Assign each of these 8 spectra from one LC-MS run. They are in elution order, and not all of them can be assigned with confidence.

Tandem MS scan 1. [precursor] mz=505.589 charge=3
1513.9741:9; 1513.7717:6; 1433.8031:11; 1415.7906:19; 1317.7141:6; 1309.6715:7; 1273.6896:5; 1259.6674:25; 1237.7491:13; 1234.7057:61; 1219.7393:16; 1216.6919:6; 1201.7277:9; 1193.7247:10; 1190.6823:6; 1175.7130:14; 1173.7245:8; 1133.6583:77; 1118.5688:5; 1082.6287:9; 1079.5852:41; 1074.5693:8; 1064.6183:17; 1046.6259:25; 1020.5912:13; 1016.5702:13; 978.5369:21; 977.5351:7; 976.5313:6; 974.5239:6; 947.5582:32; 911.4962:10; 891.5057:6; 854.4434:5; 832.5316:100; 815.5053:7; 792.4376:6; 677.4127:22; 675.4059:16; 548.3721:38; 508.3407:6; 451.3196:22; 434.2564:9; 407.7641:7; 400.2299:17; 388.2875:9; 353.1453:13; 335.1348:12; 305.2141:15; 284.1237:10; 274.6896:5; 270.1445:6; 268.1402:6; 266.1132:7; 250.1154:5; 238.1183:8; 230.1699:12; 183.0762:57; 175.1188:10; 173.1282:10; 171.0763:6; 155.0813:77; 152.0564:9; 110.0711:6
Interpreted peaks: {"y1 +K[TMTpro]": 451.32, "y2 +P": 548.37, "y2 2+": 274.69, "y4 +QR": 832.53, "y5 +D": 947.56, "y6 +V": 1046.63, "y7 +S": 1133.66, "y8 +T": 1234.71, "y4-NH3": 815.51, "y8-H2O": 1216.69, "b2-H3PO4": 183.08, "b3-H3PO4": 284.12, "cleaved tag": 305.21}
Peptide matches:
  [Acetyl]-S[Phospho]ATSVDQRPK[TMTpro], likely
  [Acetyl]-SATS[Phospho]VDQRPK[TMTpro], long shot
  [Acetyl]-SAT[Phospho]SVDQRPK[TMTpro], long shot
These differ only in where the modification sits.

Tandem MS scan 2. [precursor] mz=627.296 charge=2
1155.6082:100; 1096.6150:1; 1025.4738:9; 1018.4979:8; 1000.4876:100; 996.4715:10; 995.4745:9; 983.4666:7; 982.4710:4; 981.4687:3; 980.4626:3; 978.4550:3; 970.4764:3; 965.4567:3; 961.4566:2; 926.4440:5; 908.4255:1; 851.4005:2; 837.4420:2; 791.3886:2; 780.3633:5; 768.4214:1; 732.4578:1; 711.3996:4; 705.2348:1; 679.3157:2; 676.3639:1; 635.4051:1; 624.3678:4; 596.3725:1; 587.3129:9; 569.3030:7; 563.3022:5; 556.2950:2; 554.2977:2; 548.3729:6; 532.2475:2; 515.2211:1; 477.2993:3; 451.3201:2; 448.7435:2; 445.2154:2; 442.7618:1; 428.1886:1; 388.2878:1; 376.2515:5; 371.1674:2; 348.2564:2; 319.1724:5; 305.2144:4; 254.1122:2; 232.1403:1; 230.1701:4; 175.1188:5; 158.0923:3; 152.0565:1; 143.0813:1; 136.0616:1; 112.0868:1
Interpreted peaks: {"y1 +R": 175.12, "y2 +G": 232.14, "y3 +S": 319.17, "b1 +[TMTpro]-A": 376.25, "b2 +T": 477.30, "b3 +F": 624.37, "b4 +S": 711.40, "b5 +G": 768.42, "y1-NH3": 158.09, "y5-H3PO4": 445.22, "y6-H3PO4": 532.25, "y7-H3PO4": 679.32, "y8-H3PO4": 780.36, "b6-H3PO4": 837.44, "a1": 348.26, "a3": 596.37, "immonium R-NH3": 112.09, "cleaved tag": 305.21}
Peptide matches:
  [TMTpro]-ATFSGS[Phospho]SGR, very likely
Calculated monoisotopic mass: 1252.5774 Da
Bonds covered: 8 of 8

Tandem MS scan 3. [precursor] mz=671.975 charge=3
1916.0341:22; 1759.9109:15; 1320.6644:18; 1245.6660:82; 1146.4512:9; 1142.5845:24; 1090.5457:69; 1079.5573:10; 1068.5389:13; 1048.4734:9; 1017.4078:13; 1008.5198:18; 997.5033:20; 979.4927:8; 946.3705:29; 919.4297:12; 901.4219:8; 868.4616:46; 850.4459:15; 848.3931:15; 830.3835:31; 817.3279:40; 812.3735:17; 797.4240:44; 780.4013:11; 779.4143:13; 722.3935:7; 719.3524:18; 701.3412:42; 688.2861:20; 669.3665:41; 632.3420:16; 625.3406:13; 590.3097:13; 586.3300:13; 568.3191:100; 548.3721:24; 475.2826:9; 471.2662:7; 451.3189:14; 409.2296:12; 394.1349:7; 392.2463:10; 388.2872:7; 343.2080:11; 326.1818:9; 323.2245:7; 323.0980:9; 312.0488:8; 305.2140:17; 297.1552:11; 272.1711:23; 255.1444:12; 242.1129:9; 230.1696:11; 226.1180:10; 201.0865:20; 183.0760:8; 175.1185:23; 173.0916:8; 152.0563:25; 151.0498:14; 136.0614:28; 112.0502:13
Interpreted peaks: {"y1 +R": 175.12, "y2 +P": 272.17, "y3 +A": 343.21, "y4 +Q": 471.27, "y5 +P": 568.32, "y6 +T": 669.37, "y7 +Q": 797.42, "y8 +A": 868.46, "y9 +E": 997.50, "y10 +A": 1068.54, "b1 +[TMTpro]-S": 392.25, "b3 +T[Phospho]D": 688.29, "b4 +E": 817.33, "b5 +E": 946.37, "b6 +A": 1017.41, "b7 +E": 1146.45, "y2-NH3": 255.14, "y3-NH3": 326.18, "y7-H2O": 779.41, "y7-NH3": 780.40, "y8-H2O": 850.45, "y9-H2O": 979.49, "b2-H3PO4": 475.28, "b3-H3PO4": 590.31, "b4-H3PO4": 719.35, "b5-H3PO4": 848.39, "b6-H3PO4": 919.43, "b7-H3PO4": 1048.47, "EA-CO internal": 173.09, "EA-H2O internal": 183.08, "EA internal": 201.09, "PQ internal": 226.12, "PQA internal": 297.16, "cleaved tag": 305.21}
Peptide matches:
  [TMTpro]-ST[Phospho]DEEAEAQTPQAPR, near certain
Calculated monoisotopic mass: 2012.9013 Da
Bonds covered: 13 of 14

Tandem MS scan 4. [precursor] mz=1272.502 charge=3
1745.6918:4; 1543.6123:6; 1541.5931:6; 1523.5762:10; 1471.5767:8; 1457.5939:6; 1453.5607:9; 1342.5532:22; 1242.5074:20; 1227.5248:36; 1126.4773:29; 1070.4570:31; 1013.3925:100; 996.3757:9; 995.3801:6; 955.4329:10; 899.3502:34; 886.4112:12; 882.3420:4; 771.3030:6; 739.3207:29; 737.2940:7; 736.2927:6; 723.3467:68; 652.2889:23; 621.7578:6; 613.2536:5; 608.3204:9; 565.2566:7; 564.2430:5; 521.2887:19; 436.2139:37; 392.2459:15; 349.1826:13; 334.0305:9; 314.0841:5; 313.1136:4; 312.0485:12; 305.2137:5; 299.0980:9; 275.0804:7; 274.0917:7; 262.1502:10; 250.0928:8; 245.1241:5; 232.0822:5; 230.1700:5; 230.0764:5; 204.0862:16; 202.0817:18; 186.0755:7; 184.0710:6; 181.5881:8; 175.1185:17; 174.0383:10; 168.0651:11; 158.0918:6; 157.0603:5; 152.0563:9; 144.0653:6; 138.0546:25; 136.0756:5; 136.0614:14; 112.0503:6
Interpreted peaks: {"y1 +R": 175.12, "y2 +S": 262.15, "y3 +S": 349.18, "y4 +S": 436.21, "y5 +E": 565.26, "y6 +S": 652.29, "y7 +S": 739.32, "y8 +C[Carbamidomethyl]": 899.35, "y9 +N": 1013.39, "y10 +I": 1126.48, "y11 +T": 1227.52, "y12 +D": 1342.55, "y14 +SN": 1543.61, "b1 +[TMTpro]-S": 392.25, "b2 +E": 521.29, "b3 +S": 608.32, "b4 +D": 723.35, "b5 +Y": 886.41, "y1-NH3": 158.09, "y2-NH3": 245.12, "y9-H2O": 995.38, "y9-NH3": 996.38, "b6-H3PO4": 955.43, "b7-H3PO4": 1070.46, "b9-H3PO4": 1242.51, "b11-H3PO4": 1471.58, "NS-H2O internal": 184.07, "NS internal": 202.08, "DN internal": 230.08, "NC[Carbamidomethyl] internal": 275.08, "immonium Y": 136.08, "cleaved tag": 305.21}
Peptide matches:
  [TMTpro]-SESDYS[Phospho]DGDNDSINSTSNSNDTINC[Carbamidomethyl]SSESSSR, near certain
Calculated monoisotopic mass: 3814.4830 Da
Bonds covered: 18 of 31

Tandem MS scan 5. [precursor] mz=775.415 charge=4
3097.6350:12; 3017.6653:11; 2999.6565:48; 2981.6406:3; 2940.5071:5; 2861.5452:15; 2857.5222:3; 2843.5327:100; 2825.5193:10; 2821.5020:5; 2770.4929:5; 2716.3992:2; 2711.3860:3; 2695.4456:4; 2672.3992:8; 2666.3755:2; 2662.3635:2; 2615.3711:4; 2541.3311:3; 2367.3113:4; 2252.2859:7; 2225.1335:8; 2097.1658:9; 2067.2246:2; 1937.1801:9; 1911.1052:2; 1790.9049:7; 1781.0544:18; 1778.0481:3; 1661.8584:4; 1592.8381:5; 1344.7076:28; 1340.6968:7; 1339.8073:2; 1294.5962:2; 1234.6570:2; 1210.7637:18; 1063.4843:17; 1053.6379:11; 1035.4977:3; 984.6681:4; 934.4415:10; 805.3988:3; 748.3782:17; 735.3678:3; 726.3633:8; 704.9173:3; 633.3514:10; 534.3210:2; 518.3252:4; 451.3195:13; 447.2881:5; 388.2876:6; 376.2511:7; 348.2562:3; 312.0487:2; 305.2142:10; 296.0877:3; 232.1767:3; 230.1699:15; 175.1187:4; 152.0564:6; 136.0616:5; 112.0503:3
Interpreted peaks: {"y1 +K[TMTpro]": 451.32, "y3 +TK[TMTpro]": 984.67, "y5 +PE": 1210.76, "y6 +E": 1339.81, "b1 +[TMTpro]-A": 376.25, "b2 +A": 447.29, "b3 +A": 518.33, "b4 +D": 633.35, "b5 +D": 748.38, "b6 +G": 805.40, "b7 +E": 934.44, "b8 +E": 1063.48, "b10 +PK[TMTpro]": 1592.84, "y7-H3PO4 2+": 704.92, "y10-H3PO4": 2067.22, "b11-H3PO4": 1661.86, "b12-H3PO4": 1790.90, "a1": 348.26, "cleaved tag": 305.21}
Peptide matches:
  [TMTpro]-AAADDGEEPK[TMTpro]S[Phospho]EPETK[TMTpro]K[TMTpro], near certain
Calculated monoisotopic mass: 3097.6327 Da
Bonds covered: 13 of 16

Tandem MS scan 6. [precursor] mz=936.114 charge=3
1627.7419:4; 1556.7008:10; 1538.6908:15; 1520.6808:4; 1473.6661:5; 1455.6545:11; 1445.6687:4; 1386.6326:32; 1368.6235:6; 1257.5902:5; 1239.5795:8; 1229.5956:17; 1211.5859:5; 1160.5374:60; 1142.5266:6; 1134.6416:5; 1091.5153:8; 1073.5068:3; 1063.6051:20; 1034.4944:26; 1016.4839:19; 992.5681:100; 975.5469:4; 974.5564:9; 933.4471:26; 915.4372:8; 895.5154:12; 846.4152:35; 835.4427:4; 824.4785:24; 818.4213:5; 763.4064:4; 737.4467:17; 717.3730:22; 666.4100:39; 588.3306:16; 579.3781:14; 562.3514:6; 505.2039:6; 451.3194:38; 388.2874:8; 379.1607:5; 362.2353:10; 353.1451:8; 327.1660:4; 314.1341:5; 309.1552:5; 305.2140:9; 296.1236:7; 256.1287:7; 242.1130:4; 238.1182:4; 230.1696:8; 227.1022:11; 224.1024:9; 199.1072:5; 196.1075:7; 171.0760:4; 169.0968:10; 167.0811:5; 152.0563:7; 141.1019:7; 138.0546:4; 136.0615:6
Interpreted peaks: {"y1 +K[TMTpro]": 451.32, "y2 +Q": 579.38, "y3 +S": 666.41, "y4 +A": 737.45, "y5 +S": 824.48, "y6 +A": 895.52, "y7 +P": 992.57, "y8 +A": 1063.61, "y9 +A": 1134.64, "b1 +[TMTpro]-G": 362.24, "b3 +PE": 588.33, "b4 +E": 717.37, "b5 +E": 846.42, "b6 +S": 933.45, "b7 +T": 1034.49, "b8 +G": 1091.52, "y2-NH3": 562.35, "y7-H2O": 974.56, "y7-NH3": 975.55, "b6-H2O": 915.44, "b7-H2O": 1016.48, "b8-H2O": 1073.51, "b9-H3PO4": 1160.54, "b10-H3PO4": 1257.59, "b11-H3PO4": 1386.63, "b12-H3PO4": 1473.67, "a5": 818.42, "AP-CO internal": 141.10, "AP internal": 169.10, "PE-CO internal": 199.11, "PE internal": 227.10, "PAS-H2O internal": 238.12, "PAS internal": 256.13, "PES-H2O internal": 296.12, "PES internal": 314.13, "APAS internal": 327.17, "cleaved tag": 305.21}
Peptide matches:
  [TMTpro]-GPEEESTGS[Phospho]PESTAAPASASQK[TMTpro], near certain
Calculated monoisotopic mass: 2805.3203 Da
Bonds covered: 16 of 21

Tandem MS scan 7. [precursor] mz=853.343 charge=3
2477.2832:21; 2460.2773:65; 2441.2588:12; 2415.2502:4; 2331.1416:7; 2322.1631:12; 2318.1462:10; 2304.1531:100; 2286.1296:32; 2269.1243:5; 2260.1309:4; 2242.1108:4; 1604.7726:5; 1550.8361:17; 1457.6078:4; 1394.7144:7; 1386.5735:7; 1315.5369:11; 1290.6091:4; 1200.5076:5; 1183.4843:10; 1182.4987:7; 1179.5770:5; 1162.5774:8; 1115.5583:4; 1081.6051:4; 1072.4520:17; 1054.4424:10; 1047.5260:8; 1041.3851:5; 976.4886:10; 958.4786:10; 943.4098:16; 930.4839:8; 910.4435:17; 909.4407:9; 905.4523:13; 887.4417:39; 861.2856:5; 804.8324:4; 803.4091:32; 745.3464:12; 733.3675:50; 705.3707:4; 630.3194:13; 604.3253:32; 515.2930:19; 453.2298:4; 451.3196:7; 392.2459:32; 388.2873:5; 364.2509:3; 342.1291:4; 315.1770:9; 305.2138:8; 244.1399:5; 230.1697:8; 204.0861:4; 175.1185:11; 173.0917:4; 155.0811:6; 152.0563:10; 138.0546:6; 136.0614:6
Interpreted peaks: {"y1 +R": 175.12, "b1 +[TMTpro]-S": 392.25, "b3 +PD": 604.33, "b4 +E": 733.37, "b6 +AT": 905.45, "b7 +A": 976.49, "b8 +A": 1047.53, "b10 +DQ": 1290.61, "y2-H3PO4": 244.14, "y3-H3PO4": 315.18, "y5-H3PO4": 515.29, "y6-H3PO4": 630.32, "y7-H3PO4": 745.35, "y9-H3PO4": 1041.39, "b6-H2O": 887.44, "b7-H2O": 958.48, "a1": 364.25, "a4": 705.37, "PDE internal": 342.13, "cleaved tag": 305.21}
Peptide matches:
  [TMTpro]-SPDEATAADQES[Phospho]EDDLSAS[Phospho]R, near certain
Calculated monoisotopic mass: 2557.0067 Da
Bonds covered: 8 of 19

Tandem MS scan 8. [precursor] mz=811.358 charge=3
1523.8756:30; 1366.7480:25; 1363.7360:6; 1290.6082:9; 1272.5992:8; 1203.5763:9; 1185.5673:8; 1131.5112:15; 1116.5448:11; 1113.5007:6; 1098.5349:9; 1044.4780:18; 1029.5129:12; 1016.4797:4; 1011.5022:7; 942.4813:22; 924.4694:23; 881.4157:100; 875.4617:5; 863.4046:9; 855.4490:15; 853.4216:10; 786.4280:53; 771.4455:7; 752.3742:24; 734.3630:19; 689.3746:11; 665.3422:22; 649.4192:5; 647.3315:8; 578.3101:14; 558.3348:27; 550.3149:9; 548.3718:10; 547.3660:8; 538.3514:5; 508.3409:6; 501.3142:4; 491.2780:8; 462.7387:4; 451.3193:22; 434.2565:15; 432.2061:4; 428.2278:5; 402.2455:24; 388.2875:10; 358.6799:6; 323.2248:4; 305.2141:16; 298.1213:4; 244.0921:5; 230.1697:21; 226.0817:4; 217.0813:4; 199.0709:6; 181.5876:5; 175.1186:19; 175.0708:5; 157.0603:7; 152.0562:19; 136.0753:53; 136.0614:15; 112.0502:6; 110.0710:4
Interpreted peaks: {"y1 +R": 175.12, "y3 +QV": 402.25, "y4 +V": 501.31, "y5 +G": 558.33, "y6 +M": 689.37, "y7 +P": 786.43, "b1 +[TMTpro]-E": 434.26, "b2 +G": 491.28, "b3 +S": 578.31, "b4 +S": 665.34, "b5 +S": 752.37, "b6 +E": 881.42, "b7 +Y": 1044.48, "b8 +S": 1131.51, "y8-H3PO4": 855.45, "y8-H3PO4 2+": 428.23, "y9-H3PO4": 942.48, "y10-H3PO4": 1029.51, "y11-H3PO4": 1116.54, "y12-H3PO4": 1203.58, "y13-H3PO4": 1290.61, "b4-H2O": 647.33, "b5-H2O": 734.36, "b6-H2O": 863.40, "b8-H2O": 1113.50, "a3": 550.31, "a6": 853.42, "a7": 1016.48, "SS-H2O internal": 157.06, "SS internal": 175.07, "SE-H2O internal": 199.07, "SE internal": 217.08, "immonium Y": 136.08, "cleaved tag": 305.21}
Peptide matches:
  [TMTpro]-EGSSSEYSSSSSS[Phospho]PMGVQVR, near certain
Calculated monoisotopic mass: 2431.0535 Da
Bonds covered: 14 of 19

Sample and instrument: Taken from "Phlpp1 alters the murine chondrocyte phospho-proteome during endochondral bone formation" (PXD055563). The sample under study is from Mus musculus. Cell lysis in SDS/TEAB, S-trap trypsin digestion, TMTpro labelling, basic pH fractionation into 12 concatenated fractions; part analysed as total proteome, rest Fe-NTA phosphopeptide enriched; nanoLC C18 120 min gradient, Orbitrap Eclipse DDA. Sample conditions: material: chondrocytes; extract: phosphopeptide enriched (Fe-NTA); fraction: 07. Digestion was done with trypsin.